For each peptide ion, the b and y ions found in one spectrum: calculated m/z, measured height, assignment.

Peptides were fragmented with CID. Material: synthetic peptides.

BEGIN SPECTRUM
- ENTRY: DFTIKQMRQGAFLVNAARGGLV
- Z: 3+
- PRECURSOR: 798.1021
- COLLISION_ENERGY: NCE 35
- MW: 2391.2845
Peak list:
- 958.536 (100) (y18 2+),
- 894.489 (85) (y17 2+),
- 757.432 (66) (y8),
- 856.500 (54) (y9),
- 830.459 (33) (y16 2+),
- 1015.078 (32) (y19 2+),
- 818.437 (24) (b14 2+),
- 969.584 (23) (y10),
- 1065.602 (22) (y20 2+),
- 1081.568 (20) (b20 2+),
- 572.352 (19) (y6),
- 1138.110 (18) (b21 2+),
- 643.389 (17) (y7),
- 1116.652 (14) (y11),
- 712.361 (13) (b12 2+),
- 875.459 (13) (b15 2+),
- 768.903 (12) (b13 2+),
- 364.150 (12) (b3),
- 1024.547 (12) (b18 2+),
- 910.977 (11) (b16 2+),
- 764.939 (10) (y15 2+),
- 1139.136 (10) (y21 2+),
- 733.388 (7) (b6),
- 638.827 (7) (b11 2+),
- 501.314 (6) (y5),
- 263.103 (4) (b2),
- 1020.530 (4) (b8),
- 510.768 (4) (b8 2+),
- 864.428 (3) (b7),
- 1276.647 (3) (b11),
- 1244.711 (3) (y13),
- 946.496 (2) (b17 2+),
- 1187.690 (2) (y12),
- 477.234 (2) (b4),
- 1372.770 (2) (y14),
- 605.329 (2) (b5),
- 1423.715 (1) (b12),
- 1148.588 (1) (b9),
- 622.859 (1) (y13 2+),
- 603.308 (1) (b10 2+),
- 1053.057 (1) (b19 2+),
- 1536.799 (1) (b13),
- 432.718 (1) (b7 2+),
- 428.754 (1) (y9 2+),
- 485.296 (1) (y10 2+),
- 558.830 (1) (y11 2+),
- 1205.609 (1) (b10),
- 379.219 (1) (y8 2+),
- 231.170 (1) (y2),
- 1635.868 (1) (b14),
- 286.679 (1) (y6 2+),
- 303.168 (1) (b5 2+),
- 288.192 (1) (y3),
- 322.198 (1) (y7 2+),
- 367.198 (1) (b6 2+),
- 251.161 (1) (y5 2+),
- 1749.911 (1) (b15),
- 1528.871 (1) (y15),
- 1891.985 (1) (b17)
END SPECTRUM

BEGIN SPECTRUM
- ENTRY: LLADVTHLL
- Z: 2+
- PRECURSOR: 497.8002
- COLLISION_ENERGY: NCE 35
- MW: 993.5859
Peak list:
- 768.425 (100) (y7),
- 227.175 (32) (b2),
- 483.293 (21) (y4),
- 432.253 (19) (b8 2+),
- 245.186 (16) (y2),
- 697.388 (14) (y6),
- 750.414 (13) (b7),
- 375.711 (12) (b7 2+),
- 441.258 (11) (y8 2+),
- 863.499 (8) (b8),
- 413.239 (7) (b4),
- 582.361 (7) (y5),
- 298.213 (6) (b3),
- 382.245 (6) (y3),
- 512.308 (6) (b5),
- 881.509 (4) (y8),
- 349.198 (2) (y6 2+),
- 613.356 (2) (b6),
- 242.150 (1) (y4 2+),
- 291.684 (1) (y5 2+)
END SPECTRUM

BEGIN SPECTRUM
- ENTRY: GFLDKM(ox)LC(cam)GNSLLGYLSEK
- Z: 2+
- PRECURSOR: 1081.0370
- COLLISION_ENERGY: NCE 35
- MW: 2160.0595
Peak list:
- 696.356 (100) (y6),
- 864.937 (98) (y15 2+),
- 1340.651 (80) (y12),
- 1180.621 (69) (y11),
- 1453.736 (69) (y13),
- 809.440 (59) (y7),
- 1465.718 (58) (b13),
- 922.450 (55) (y16 2+),
- 922.524 (55) (y8),
- 1009.556 (46) (y9),
- 1600.771 (45) (y14),
- 1798.887 (35) (b16),
- 1685.803 (32) (b15),
- 476.271 (31) (y4),
- 978.992 (31) (y17 2+),
- 981.453 (31) (b8),
- 821.423 (27) (b7),
- 639.335 (23) (y5),
- 708.339 (22) (b6),
- 363.187 (20) (y3),
- 1038.475 (20) (b9),
- 1352.634 (19) (b12),
- 1152.518 (17) (b10),
- 1052.526 (15) (y18 2+),
- 1123.599 (15) (y10),
- 1239.550 (13) (b11),
- 899.947 (10) (b16 2+),
- 1522.739 (10) (b14),
- 561.303 (8) (b5),
- 943.463 (6) (b17 2+),
- 733.363 (6) (b13 2+),
- 800.889 (6) (y14 2+),
- 1885.919 (5) (b17),
- 433.208 (5) (b4),
- 1728.866 (4) (y15),
- 843.405 (4) (b15 2+),
- 1843.893 (4) (y16),
- 562.303 (3) (y10 2+),
- 318.181 (3) (b3),
- 727.371 (2) (y13 2+),
- 505.282 (2) (y9 2+),
- 620.278 (1) (b11 2+),
- 1956.977 (1) (y17),
- 519.741 (1) (b9 2+)
END SPECTRUM

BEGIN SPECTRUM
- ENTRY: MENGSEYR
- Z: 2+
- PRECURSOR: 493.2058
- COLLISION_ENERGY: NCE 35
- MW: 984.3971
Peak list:
- 725.321 (100) (y6),
- 261.090 (33) (b2),
- 611.278 (20) (y5),
- 854.364 (14) (y7),
- 338.182 (13) (y2),
- 554.257 (7) (y4),
- 375.133 (7) (b3),
- 467.225 (7) (y3),
- 648.229 (4) (b6),
- 427.686 (3) (y7 2+),
- 432.155 (3) (b4),
- 363.164 (2) (y6 2+),
- 175.119 (2) (y1),
- 811.293 (1) (b7),
- 519.187 (1) (b5),
- 306.143 (1) (y5 2+)
END SPECTRUM

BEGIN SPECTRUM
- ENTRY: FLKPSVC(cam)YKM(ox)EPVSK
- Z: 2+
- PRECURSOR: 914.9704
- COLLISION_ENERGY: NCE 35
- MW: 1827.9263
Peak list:
- 1440.686 (100) (y12),
- 784.894 (73) (y13 2+),
- 720.847 (44) (y12 2+),
- 1399.675 (20) (b11),
- 1157.533 (20) (y9),
- 430.266 (16) (y4),
- 672.320 (14) (y11 2+),
- 672.408 (14) (b6),
- 798.402 (14) (b13 2+),
- 841.918 (13) (b14 2+),
- 834.439 (10) (y7),
- 997.502 (9) (y8),
- 1123.597 (8) (b9),
- 706.344 (8) (y6),
- 832.439 (7) (b7),
- 389.255 (6) (b3),
- 995.502 (5) (b8),
- 1343.633 (5) (y11),
- 486.307 (4) (b4),
- 1256.601 (4) (y10),
- 559.309 (3) (y5),
- 573.340 (2) (b5),
- 1270.632 (2) (b10),
- 1595.796 (2) (b13),
- 1568.781 (2) (y13),
- 628.804 (2) (y10 2+),
- 579.270 (2) (y9 2+),
- 700.341 (1) (b11 2+),
- 748.867 (1) (b12 2+),
- 261.160 (1) (b2),
- 499.255 (1) (y8 2+),
- 498.255 (1) (b8 2+),
- 1682.828 (1) (b14),
- 333.213 (1) (y3),
- 1496.728 (1) (b12),
- 562.302 (1) (b9 2+)
END SPECTRUM

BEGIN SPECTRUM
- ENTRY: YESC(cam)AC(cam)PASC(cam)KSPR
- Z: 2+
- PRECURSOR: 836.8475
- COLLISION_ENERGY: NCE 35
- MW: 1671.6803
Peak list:
- 902.451 (100) (y8),
- 690.794 (58) (y12 2+),
- 1062.482 (38) (y9),
- 647.279 (20) (y11 2+),
- 647.329 (20) (y5),
- 1133.519 (18) (y10),
- 734.361 (17) (y6),
- 359.204 (13) (y3),
- 805.398 (7) (y7),
- 487.299 (6) (y4),
- 755.316 (6) (y13 2+),
- 1401.523 (5) (b12),
- 771.244 (5) (b6),
- 272.172 (5) (y2),
- 1380.582 (4) (y12),
- 1314.491 (4) (b11),
- 1186.396 (4) (b10),
- 611.213 (3) (b5),
- 293.113 (3) (b2),
- 1293.550 (3) (y11),
- 939.333 (3) (b8),
- 540.176 (2) (b4),
- 380.145 (2) (b3),
- 1026.366 (2) (b9),
- 531.745 (2) (y9 2+),
- 567.263 (1) (y10 2+),
- 1498.576 (1) (b13),
- 451.729 (1) (y8 2+),
- 403.203 (1) (y7 2+),
- 701.265 (1) (b12 2+),
- 868.296 (1) (b7),
- 1509.624 (1) (y13)
END SPECTRUM

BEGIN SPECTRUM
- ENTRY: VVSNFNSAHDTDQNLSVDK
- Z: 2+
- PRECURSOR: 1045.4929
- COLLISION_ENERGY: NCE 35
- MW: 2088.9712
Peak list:
- 946.424 (100) (y17 2+),
- 1271.586 (74) (y11),
- 1287.560 (59) (b12),
- 1019.500 (53) (y9),
- 1134.527 (51) (y10),
- 803.426 (43) (y7),
- 956.458 (31) (b9),
- 1642.746 (29) (b15),
- 1429.655 (29) (y13),
- 1342.623 (28) (y12),
- 448.240 (27) (y4),
- 1071.485 (23) (b10),
- 902.908 (23) (y16 2+),
- 1543.698 (20) (y14),
- 1415.619 (16) (b13),
- 918.453 (15) (y8),
- 972.440 (14) (b18 2+),
- 1529.661 (13) (b14),
- 675.367 (13) (y6),
- 821.876 (12) (b15 2+),
- 772.353 (11) (y14 2+),
- 1172.533 (11) (b11),
- 995.959 (11) (y18 2+),
- 561.324 (11) (y5),
- 845.887 (9) (y15 2+),
- 765.334 (8) (b14 2+),
- 1828.846 (8) (b17),
- 361.208 (6) (y3),
- 1729.778 (6) (b16),
- 748.362 (6) (b7),
- 547.287 (6) (b5),
- 865.392 (5) (b16 2+),
- 1690.767 (4) (y15),
- 1943.873 (4) (b18),
- 819.400 (4) (b8),
- 636.297 (4) (y11 2+),
- 715.331 (4) (y13 2+),
- 661.330 (4) (b6),
- 644.284 (3) (b12 2+),
- 1891.842 (2) (y17),
- 914.927 (2) (b17 2+),
- 708.313 (2) (b13 2+),
- 1804.810 (1) (y16),
- 400.219 (1) (b4),
- 510.254 (1) (y9 2+),
- 536.246 (1) (b10 2+)
END SPECTRUM

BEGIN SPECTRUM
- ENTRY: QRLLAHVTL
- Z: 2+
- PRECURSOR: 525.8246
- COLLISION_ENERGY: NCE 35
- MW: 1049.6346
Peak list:
- 409.753 (100) (b7 2+),
- 360.219 (86) (b6 2+),
- 460.277 (80) (b8 2+),
- 719.431 (26) (b6),
- 582.372 (20) (b5),
- 469.277 (16) (y4),
- 818.500 (14) (b7),
- 233.150 (8) (y2),
- 511.335 (6) (b4),
- 540.314 (3) (y5),
- 398.251 (3) (b3),
- 332.218 (2) (y3),
- 285.167 (1) (b2),
- 766.482 (1) (y7),
- 653.398 (1) (y6),
- 919.547 (1) (b8),
- 235.142 (1) (y4 2+),
- 922.583 (1) (y8),
- 256.171 (1) (b4 2+),
- 327.203 (1) (y6 2+)
END SPECTRUM